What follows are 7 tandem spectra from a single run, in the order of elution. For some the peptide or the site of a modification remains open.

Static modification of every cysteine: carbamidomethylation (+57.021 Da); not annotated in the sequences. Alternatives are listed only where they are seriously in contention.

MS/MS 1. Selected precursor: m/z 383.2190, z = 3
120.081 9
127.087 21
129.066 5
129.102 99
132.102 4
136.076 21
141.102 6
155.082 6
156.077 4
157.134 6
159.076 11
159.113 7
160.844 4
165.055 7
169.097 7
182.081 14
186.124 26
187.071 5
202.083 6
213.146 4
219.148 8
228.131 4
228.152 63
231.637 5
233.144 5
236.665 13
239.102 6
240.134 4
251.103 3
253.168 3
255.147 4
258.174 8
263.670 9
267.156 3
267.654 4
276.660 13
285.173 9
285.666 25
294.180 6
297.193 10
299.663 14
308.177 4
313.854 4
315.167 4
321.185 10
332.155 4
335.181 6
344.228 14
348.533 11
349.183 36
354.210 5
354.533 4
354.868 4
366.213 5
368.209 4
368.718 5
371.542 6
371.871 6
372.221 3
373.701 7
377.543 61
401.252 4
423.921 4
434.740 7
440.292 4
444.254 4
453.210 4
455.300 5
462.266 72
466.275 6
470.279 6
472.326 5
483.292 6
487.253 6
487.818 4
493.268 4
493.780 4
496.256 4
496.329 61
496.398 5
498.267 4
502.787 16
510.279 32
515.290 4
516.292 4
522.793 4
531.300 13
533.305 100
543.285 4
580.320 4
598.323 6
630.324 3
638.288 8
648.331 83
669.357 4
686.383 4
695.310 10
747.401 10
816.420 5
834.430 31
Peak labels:
159.08 → DA-CO internal
169.10 → b2-NH3
186.12 → b2
187.07 → DA internal
231.64 → y4(2+)
267.16 → y5(2+)
297.19 → b3-NH3
299.66 → b6-NH3(2+)
308.18 → b6(2+)
332.16 → y3-NH3
335.18 → b7-NH3(2+)
349.18 → y3
377.54 → parent-NH3(3+)
401.25 → b4
444.25 → y4-H2O
462.27 → y4
483.29 → b5-NH3
510.28 → y10(2+)
515.29 → y5-H2O
533.31 → y5
598.32 → b6-NH3
630.32 → y6-H2O
648.33 → y6
669.36 → b7-NH3
686.38 → b7
747.40 → y7
816.42 → y8-H2O
834.43 → y8
Sequence: KGKSVDAIRSS - firm, 99%
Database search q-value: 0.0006
Cleavage: one end was not made by the enzyme

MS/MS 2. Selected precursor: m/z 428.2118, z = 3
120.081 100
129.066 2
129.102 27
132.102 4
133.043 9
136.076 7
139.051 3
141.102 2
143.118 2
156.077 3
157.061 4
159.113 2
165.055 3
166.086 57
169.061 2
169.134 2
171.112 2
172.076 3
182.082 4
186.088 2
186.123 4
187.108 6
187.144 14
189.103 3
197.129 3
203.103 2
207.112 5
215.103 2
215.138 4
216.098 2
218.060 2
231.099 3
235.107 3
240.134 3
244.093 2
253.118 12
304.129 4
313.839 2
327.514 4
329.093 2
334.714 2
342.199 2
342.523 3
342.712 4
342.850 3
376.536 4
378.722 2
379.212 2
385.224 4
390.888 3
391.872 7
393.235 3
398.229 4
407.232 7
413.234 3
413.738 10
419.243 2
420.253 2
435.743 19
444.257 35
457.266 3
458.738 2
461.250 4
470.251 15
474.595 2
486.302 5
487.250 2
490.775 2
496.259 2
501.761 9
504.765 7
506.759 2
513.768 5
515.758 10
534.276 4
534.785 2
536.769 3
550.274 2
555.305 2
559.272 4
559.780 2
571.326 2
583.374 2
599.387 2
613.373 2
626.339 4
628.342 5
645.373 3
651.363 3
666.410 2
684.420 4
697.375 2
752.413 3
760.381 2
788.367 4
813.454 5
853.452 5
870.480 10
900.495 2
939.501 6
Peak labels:
120.08 → immonium F
133.04 → immonium C(cam)
166.09 → y1
186.12 → GK internal
187.14 → LT-CO internal
197.13 → LT-H2O internal
203.10 → TE-CO internal
215.14 → LT internal
218.06 → GC internal
231.10 → TE internal
235.11 → y2-H2O
253.12 → y2
342.71 → b7(2+)
398.23 → b8-H2O(2+)
407.23 → b8(2+)
435.74 → b9(2+)
515.76 → b10(2+)
550.27 → b11-H2O(2+)
559.27 → b11(2+)
583.37 → b6
666.41 → b7-H2O
684.42 → b7
813.45 → b8
853.45 → b9-NH3
870.48 → b9
Sequence: GGKARLTEGCSF - firm, 99%
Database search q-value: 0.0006
Cleavage: one end was not made by the enzyme

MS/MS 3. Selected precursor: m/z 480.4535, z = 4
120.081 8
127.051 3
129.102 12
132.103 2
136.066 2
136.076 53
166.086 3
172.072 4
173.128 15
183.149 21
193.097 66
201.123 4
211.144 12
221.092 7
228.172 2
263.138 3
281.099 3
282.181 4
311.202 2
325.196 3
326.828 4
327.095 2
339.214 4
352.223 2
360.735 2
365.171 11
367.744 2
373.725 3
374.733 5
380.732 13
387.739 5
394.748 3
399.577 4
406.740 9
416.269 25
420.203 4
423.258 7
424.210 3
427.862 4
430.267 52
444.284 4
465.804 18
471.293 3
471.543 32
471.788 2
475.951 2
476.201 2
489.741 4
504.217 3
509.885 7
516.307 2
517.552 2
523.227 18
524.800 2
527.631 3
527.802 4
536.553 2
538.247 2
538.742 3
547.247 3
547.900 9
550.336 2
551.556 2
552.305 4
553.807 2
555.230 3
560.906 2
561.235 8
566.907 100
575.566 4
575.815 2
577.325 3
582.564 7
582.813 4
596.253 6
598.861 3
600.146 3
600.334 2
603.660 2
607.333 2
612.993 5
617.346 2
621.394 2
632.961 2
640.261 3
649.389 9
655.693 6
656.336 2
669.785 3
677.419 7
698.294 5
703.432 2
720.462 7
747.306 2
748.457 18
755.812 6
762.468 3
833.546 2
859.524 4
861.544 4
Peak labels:
120.08 → immonium F
136.08 → immonium Y
172.07 → GN internal
193.10 → a2
221.09 → b2
326.83 → y8(3+)
365.17 → y9(3+)
420.20 → y4
471.54 → y12(3+)
475.95 → parent-H2O(4+)
476.20 → parent-NH3(4+)
489.74 → y8(2+)
509.89 → y13(3+)
538.25 → y9-H2O(2+)
538.74 → y9-NH3(2+)
547.25 → y9(2+)
547.90 → y14(3+)
566.91 → y15(3+)
596.25 → y10-NH3(2+)
669.79 → y11-NH3(2+)
698.29 → y12-NH3(2+)
755.81 → y13-NH3(2+)
Sequence: GYGNDGFDDRMRDGRGM - fair, 65%

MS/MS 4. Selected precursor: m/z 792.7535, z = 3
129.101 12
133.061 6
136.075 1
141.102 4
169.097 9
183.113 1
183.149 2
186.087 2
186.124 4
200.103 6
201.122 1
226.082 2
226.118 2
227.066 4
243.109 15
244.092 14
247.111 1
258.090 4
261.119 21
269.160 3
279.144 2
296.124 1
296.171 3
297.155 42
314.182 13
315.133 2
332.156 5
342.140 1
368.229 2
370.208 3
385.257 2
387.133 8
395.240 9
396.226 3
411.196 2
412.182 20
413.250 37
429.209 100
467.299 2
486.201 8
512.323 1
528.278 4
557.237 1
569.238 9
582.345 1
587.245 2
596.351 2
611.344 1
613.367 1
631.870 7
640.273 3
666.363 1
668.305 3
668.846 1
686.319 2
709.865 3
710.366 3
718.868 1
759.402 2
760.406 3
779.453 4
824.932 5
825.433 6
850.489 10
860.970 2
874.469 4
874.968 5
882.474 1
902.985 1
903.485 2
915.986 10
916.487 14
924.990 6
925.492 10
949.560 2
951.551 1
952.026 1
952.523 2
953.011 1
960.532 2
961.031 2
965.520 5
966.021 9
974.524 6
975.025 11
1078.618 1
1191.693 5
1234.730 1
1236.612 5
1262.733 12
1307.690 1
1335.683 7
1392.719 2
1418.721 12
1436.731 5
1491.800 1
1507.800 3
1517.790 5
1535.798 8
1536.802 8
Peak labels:
133.06 → y1
141.10 → PA-CO internal
169.10 → PA internal
183.11 → VT-H2O internal
186.09 → b2
200.10 → AQ internal
201.12 → VT internal
243.11 → y2-H2O
244.09 → y2-NH3
258.09 → PC internal
261.12 → y2
296.17 → b3-H2O
297.16 → b3-NH3
314.18 → b3
315.13 → y3-NH3
332.16 → y3
385.26 → a4
387.13 → PCE internal
395.24 → b4-H2O
396.23 → b4-NH3
411.20 → y4-H2O
412.18 → y4-NH3
413.25 → b4
429.21 → y4
486.20 → PCEV internal
528.28 → y5
587.25 → PCEVT internal
596.35 → b13(2+)
631.87 → b14(2+)
686.32 → PCEVTV internal
760.41 → b16(2+)
824.93 → b17(2+)
825.43 → b17(2+)+i
874.47 → b18(2+)
874.97 → b18(2+)+i
915.99 → b19-H2O(2+)
916.49 → b19-H2O(2+)+i
924.99 → b19(2+)
925.49 → b19(2+)+i
965.52 → b20-H2O(2+)
966.02 → b20-H2O(2+)+i
974.52 → b20(2+)
975.03 → b20(2+)+i
1078.62 → b12
1191.69 → b13
1234.73 → a14
1262.73 → b14
Sequence: ANKVPAAARAGAIAPCEVTVPAQN - firm, 99%
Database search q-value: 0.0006
Cleavage: one end was not made by the enzyme

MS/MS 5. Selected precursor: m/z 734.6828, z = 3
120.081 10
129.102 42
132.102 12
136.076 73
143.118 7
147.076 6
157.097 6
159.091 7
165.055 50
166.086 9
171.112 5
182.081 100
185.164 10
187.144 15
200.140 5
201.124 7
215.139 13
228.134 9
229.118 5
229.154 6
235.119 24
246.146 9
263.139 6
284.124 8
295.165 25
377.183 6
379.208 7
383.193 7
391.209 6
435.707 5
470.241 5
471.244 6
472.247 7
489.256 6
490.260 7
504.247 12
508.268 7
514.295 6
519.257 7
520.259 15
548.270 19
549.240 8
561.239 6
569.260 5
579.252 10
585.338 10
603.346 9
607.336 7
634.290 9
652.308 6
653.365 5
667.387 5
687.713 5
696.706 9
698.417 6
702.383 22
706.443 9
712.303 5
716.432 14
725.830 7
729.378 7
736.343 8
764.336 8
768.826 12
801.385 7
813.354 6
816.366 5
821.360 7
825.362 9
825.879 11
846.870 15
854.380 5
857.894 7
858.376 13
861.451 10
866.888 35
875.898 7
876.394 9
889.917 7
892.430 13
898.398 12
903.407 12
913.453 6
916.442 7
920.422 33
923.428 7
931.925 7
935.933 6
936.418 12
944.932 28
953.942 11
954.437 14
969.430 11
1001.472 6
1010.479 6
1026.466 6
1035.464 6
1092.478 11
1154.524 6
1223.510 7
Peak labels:
129.10 → a2
136.08 → immonium Y
157.10 → b2
182.08 → y1
295.17 → y2
391.21 → b4
569.26 → b11-NH3(2+)
579.25 → PHTQD internal
652.31 → y12(2+)
846.87 → b16(2+)
898.40 → b8
903.41 → b17(2+)
944.93 → b18-H2O(2+)
953.94 → b18(2+)
954.44 → b18(2+)+i
969.43 → b9
1001.47 → b19-H2O(2+)
1010.48 → b19(2+)
1026.47 → b10
1154.52 → b11
Sequence: GVPHTQDYAGQTGEHNLTLY as its M+1 isotope - firm, 99%
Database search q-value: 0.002

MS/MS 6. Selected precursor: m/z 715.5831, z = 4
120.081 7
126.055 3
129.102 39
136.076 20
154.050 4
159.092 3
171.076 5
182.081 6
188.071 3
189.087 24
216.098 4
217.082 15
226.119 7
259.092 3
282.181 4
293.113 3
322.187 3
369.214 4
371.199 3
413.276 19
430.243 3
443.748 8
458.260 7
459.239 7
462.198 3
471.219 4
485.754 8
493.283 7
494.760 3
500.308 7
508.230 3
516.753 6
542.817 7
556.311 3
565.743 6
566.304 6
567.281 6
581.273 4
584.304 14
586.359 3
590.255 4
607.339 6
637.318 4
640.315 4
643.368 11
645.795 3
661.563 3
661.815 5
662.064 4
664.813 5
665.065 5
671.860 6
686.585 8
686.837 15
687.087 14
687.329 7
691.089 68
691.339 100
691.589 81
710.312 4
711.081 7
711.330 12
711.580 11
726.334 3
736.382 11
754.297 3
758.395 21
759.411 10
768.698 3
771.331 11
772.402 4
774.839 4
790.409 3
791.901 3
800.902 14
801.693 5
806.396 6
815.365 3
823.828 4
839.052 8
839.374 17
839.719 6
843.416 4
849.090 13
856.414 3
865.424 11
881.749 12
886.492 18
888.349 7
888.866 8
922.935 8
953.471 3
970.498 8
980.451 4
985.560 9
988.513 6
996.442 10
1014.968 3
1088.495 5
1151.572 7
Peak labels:
120.08 → immonium F
159.09 → immonium W
189.09 → a2
217.08 → b2
259.09 → EE internal
322.19 → y5(2+)
430.24 → y3
443.75 → y7(2+)
458.26 → b4
459.24 → b8-H3PO4(2+)
493.28 → y8(2+)
508.23 → b8(2+)
516.75 → b9-H3PO4(2+)
542.82 → y9(2+)
565.74 → b9(2+)
581.27 → b10-H3PO4(2+)
586.36 → b5
607.34 → y10(2+)
643.37 → y5
645.80 → b11-H3PO4(2+)
661.56 → y21(4+)
661.82 → y21(4+)+i
662.06 → y21(4+)+2i
671.86 → y11(2+)
691.09 → parent-H3PO4(4+)
691.34 → parent-H3PO4(4+)+i
691.59 → parent-H3PO4(4+)+2i
710.31 → b12-H3PO4(2+)
711.08 → parent-H2O(4+)
711.33 → parent-NH3(4+)
711.58 → parent-NH3(4+)+i
736.38 → y12(2+)
758.40 → y6
774.84 → b13-H3PO4(2+)
791.90 → y13-H2O(2+)
800.90 → y13(2+)
823.83 → b13(2+)
839.05 → y20(3+)
856.41 → y14-H2O(2+)
865.42 → y14(2+)
881.75 → y21(3+)
886.49 → y7
888.35 → b14(2+)
922.94 → y15(2+)
980.45 → y16(2+)
985.56 → y8
1014.97 → y17-H3PO4(2+)
1088.50 → b19-H3PO4(2+)
Sequence: SEKLKFS(ph)DDEEEEEVVKDGRPKW - firm, 98%

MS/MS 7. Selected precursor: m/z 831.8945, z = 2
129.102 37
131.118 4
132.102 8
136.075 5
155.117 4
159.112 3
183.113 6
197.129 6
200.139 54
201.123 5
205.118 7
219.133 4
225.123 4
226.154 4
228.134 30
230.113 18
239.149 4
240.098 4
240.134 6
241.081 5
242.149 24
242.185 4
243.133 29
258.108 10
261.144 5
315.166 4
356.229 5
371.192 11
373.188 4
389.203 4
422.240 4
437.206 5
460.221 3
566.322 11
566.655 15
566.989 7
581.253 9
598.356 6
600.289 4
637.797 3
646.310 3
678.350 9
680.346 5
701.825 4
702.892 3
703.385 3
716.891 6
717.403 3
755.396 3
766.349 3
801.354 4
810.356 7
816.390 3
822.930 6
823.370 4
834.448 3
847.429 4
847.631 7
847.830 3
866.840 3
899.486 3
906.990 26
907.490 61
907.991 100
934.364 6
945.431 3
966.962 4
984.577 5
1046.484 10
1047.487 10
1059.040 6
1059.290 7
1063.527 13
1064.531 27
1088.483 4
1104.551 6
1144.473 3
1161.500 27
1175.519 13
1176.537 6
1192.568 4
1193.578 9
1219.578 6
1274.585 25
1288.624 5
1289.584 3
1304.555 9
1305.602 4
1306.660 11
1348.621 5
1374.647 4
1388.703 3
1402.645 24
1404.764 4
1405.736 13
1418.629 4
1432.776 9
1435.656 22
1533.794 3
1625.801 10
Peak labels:
132.10 → y1
200.14 → a2
228.13 → b2
243.13 → y2-H2O
261.14 → y2
315.17 → b3
371.19 → y3-H2O
389.20 → y3
581.25 → b10(2+)
600.29 → y5-NH3
637.80 → b11(2+)
701.83 → b12(2+)
766.35 → b13(2+)
816.39 → b7
945.43 → b8
1046.48 → b9
1047.49 → b9+i
1104.55 → y9
1144.47 → b10-NH3
1161.50 → b10
1219.58 → y10
1274.59 → b11
1348.62 → y11
1374.65 → a12
1402.65 → b12
1418.63 → y12-NH3
1435.66 → y12
Sequence: NLSEDTRETDLQEL - firm, 99%
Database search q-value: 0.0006
Cleavage: one end was not made by the enzyme

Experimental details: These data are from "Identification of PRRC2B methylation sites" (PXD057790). The sample derives from Homo sapiens. The digestion used chymotrypsin. The instrument was Q Exactive, and the fragmentation method was HCD.